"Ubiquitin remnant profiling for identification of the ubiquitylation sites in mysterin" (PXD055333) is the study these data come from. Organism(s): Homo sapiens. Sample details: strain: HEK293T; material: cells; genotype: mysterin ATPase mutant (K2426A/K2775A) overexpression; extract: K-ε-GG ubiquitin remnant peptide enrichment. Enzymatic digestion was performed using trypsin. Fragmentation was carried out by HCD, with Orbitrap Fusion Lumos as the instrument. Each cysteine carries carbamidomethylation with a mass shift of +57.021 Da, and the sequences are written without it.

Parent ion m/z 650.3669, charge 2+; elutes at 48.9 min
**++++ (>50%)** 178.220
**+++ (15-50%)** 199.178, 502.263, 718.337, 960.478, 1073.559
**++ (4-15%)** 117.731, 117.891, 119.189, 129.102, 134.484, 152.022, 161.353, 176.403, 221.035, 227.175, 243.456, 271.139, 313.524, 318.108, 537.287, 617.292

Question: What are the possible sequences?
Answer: LLLK[GG]TDPTER
Reliability: firm

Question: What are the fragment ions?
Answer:
ion	m/z
y(4)	502.26
y(5)	617.29
y(6)	718.34
y(7)	960.48
y(8)	1073.56
y(8)^2	537.29
b(2)	227.18
a(2)	199.18